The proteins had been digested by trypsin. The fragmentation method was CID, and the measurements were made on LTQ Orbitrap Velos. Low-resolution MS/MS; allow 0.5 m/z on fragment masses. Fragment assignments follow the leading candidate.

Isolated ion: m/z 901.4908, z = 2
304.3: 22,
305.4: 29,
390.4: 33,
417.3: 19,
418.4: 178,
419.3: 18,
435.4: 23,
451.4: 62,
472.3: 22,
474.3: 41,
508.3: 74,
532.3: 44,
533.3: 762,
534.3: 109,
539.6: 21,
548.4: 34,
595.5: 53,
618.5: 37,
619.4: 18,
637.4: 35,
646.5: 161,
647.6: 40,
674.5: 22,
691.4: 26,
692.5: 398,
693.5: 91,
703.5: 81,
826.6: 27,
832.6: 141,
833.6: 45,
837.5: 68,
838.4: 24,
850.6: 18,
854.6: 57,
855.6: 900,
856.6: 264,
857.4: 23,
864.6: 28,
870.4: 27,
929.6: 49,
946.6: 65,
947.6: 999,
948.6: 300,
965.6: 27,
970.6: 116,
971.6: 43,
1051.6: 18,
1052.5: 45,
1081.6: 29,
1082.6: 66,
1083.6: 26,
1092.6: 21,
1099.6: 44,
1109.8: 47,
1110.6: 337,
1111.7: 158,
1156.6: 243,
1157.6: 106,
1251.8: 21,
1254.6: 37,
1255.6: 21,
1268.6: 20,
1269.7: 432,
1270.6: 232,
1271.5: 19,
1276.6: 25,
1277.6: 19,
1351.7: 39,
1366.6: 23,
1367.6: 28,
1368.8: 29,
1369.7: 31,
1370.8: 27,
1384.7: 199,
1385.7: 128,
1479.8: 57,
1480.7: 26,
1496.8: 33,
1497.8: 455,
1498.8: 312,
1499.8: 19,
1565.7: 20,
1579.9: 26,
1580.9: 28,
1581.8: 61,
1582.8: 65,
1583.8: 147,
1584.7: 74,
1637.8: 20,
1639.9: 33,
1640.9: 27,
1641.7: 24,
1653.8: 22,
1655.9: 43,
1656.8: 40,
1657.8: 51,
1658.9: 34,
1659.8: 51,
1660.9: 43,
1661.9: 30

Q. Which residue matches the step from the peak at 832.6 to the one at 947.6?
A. Spacing 115.0 -> aspartate (D), residue mass 115.0.

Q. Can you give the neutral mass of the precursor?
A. Evaluating 2 × (m/z − 1.00728) gives 1800.967 Da.

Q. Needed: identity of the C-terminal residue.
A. K, lysine.

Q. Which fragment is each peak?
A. 451.4 y1 | 508.3 y2 | 595.5 y3 | 692.5 y4 | 855.6 y5 | 970.6 y6 | 1099.6 y7 | 1156.6 y8 | 1269.7 y9 | 1384.7 y10 | 418.4 b1 | 533.3 b2 | 646.5 b3 | 703.5 b4 | 832.6 b5 | 947.6 b6 | 1110.6 b7 | 1351.7 b10 | 674.5 y4-H2O | 837.5 y5-H2O | 1081.6 y7-H2O | 1251.8 y9-H2O | 929.6 b6-H2O | 1092.6 b7-H2O | 1276.6 b9-H2O | 390.4 a1 | 618.5 a3 | 419.3 b1+i | 534.3 b2+i | 647.6 b3+i | 693.5 y4+i | 833.6 b5+i | 838.4 y5-H2O+i | 856.6 y5+i | 948.6 b6+i | 971.6 y6+i | 1111.7 b7+i | 1157.6 y8+i | 1270.6 y9+i | 1277.6 b9-H2O+i | 1385.7 y10+i

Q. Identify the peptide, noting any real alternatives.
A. [iTRAQ8plex]-LDLGEDYPSGK[iTRAQ8plex]
Conf.: high

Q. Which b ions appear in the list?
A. b1, b2, b3, b4, b5, b6, b7 and b10.

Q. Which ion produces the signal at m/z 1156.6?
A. The peak at m/z 1156.6 is the ion y8, which here means the last 8 residues (GEDYPSGK), charge 1+.